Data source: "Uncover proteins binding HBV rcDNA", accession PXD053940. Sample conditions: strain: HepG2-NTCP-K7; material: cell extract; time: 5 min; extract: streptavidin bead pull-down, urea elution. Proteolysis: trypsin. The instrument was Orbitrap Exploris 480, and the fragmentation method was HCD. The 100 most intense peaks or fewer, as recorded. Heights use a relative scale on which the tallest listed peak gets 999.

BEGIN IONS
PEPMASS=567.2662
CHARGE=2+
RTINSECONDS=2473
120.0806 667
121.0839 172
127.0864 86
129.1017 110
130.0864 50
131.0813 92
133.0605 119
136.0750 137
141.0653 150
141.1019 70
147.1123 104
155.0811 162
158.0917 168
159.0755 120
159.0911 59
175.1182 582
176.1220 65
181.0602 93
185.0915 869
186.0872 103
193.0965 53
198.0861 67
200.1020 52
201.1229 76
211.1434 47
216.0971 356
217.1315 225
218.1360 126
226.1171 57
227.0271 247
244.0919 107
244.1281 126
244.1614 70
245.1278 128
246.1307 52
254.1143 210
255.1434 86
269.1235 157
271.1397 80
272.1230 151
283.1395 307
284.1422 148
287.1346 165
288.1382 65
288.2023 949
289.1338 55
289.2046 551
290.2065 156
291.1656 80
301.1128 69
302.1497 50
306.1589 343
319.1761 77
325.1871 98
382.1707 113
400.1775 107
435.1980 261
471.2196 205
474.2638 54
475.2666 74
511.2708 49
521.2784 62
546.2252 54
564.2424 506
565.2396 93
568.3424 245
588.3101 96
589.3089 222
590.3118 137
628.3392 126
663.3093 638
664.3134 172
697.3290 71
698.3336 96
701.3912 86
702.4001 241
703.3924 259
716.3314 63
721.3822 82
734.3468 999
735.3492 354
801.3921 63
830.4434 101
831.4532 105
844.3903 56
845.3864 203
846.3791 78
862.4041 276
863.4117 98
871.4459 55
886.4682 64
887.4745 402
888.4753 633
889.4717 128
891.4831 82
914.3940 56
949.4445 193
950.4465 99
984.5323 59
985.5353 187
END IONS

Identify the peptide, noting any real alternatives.
#1 [+42.0106]-AASQAVEEMR (0.99)

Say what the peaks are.
158.0917 y1-NH3
175.1182 y1
176.1220 y1 iso1
185.0915 b2
244.1281 a3
254.1143 b3-H2O
269.1235 int ASQ-H2O
272.1230 b3
287.1346 int ASQ
288.1382 int ASQ iso1
289.1338 y2-NH3
306.1589 y2
382.1707 b4-H2O
400.1775 b4
435.1980 y3
471.2196 b5
564.2424 y4
663.3093 y5
664.3134 y5 iso1
716.3314 y6-H2O
734.3468 y6
735.3492 y6 iso1
844.3903 y7-H2O
845.3864 y7-NH3
862.4041 y7
863.4117 y7 iso1
949.4445 y8
950.4465 y8 iso1
Likely also present: FPGQLNADLR [z=2] - b2 245.1278, y2 288.2023, b3 302.1497, y4 474.2638, y5 588.3101, y6 701.3912, y8 886.4682